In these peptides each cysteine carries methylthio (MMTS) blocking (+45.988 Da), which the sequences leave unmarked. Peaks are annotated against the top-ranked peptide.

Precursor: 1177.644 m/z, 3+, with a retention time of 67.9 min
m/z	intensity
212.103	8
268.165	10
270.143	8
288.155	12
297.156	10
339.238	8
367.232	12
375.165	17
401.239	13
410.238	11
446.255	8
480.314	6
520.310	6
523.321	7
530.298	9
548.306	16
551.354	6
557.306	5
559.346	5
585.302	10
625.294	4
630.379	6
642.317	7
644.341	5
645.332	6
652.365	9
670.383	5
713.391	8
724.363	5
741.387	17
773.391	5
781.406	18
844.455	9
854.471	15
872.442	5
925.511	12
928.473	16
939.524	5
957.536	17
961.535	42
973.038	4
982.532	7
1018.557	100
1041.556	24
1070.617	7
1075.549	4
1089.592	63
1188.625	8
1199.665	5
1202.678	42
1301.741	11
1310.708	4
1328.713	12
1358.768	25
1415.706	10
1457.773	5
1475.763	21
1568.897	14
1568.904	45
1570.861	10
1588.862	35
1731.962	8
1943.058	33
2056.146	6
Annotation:
212.10,PN internal
268.17,PIG internal
270.14,b3-H2O
288.16,b3
297.16,PAQ internal
367.23,PIGV internal
375.17,PNY internal
401.24,b4
410.24,PAQI internal
446.26,y4
480.31,PIGVI internal
520.31,a5
523.32,PAQIL internal
530.30,b5-H2O
548.31,b5
551.35,PIGVIA internal
559.35,y5
585.30,PNYPI internal
630.38,y6
642.32,PNYPIG internal
645.33,PSFAIE internal
652.37,PAQILE internal
844.46,b8
939.52,b9-H2O
957.54,b9
961.54,y9
1018.56,y10
1070.62,b10
1089.59,y11
1199.67,b11
1202.68,y12
1301.74,y13
1310.71,b12-H2O
1328.71,b12
1358.77,y14
1457.77,b13-H2O
1475.76,b13
1568.90,y16
1570.86,b14-H2O
1588.86,b14
1731.96,y17
1943.06,y19
2056.15,y20
Matches:
1) SSLLFPAQILEEFLPNYPIGVIAGPSFAIEVAK - 0.99
Mods: none; Calculated mass: 3529.9112 Da; Cleavages seen: 21 of 32; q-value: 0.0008; Protein: Glycerol-3-phosphate dehydrogenase [NAD(+)], glycosomal (GPD, P90593); Location: 123-155; Taxon: Trypanosoma brucei; Precursor neutral mass: 3529.910 Da; Order not shown by the fragments: S1-L3, P6-Q8, P15-N16, P18-I19, P25-F27, E30-K33

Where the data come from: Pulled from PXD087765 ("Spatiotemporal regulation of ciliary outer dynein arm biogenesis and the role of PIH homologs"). organism=Trypanosoma brucei. Proteins were cut into peptides with trypsin. Mass spectrometer used: TripleTOF 5600.